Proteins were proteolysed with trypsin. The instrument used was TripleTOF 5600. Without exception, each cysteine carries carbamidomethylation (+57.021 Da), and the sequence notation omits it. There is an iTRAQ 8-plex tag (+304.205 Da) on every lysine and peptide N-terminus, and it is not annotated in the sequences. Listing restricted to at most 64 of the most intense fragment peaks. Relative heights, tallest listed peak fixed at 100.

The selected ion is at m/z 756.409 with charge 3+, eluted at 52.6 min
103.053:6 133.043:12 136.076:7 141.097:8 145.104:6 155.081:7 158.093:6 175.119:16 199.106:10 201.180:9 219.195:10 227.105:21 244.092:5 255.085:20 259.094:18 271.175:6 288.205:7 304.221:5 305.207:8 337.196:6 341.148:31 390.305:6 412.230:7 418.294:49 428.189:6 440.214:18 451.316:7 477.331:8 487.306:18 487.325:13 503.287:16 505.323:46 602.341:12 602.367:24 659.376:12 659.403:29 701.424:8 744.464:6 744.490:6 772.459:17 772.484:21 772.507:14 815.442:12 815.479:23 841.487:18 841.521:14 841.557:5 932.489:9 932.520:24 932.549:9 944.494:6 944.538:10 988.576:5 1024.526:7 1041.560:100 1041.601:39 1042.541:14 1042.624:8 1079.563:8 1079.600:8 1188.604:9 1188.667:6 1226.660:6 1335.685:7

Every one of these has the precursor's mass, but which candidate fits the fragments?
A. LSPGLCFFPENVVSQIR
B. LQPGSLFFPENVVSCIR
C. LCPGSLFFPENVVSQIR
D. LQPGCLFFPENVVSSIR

Answer: A (LSPGLCFFPENVVSQIR). Ion matches (b and y): 15 for A, 3 for B, 12 for C and 3 for D.

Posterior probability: 99%
Interpreted peaks:
y9	1041.560
b1	418.294
b2	505.323
internal-PEN	341.148
b4	659.403
b6	932.520
y5	602.367
y7	815.479
internal-PE	227.105
b5	772.484
internal-PENV	440.214
y1	175.119
y4	503.287
b2-H2O	487.325
immonium C(cam)	133.043
internal-PE-CO	199.106
a2	477.331
b7	1079.600
y6	701.424
internal-PG	155.081
y11	1335.685
y9-NH3	1024.526
y2	288.205
b8	1226.660
y2-NH3	271.175
y1-NH3	158.093
a1	390.305
a5	744.490
internal-EN	244.092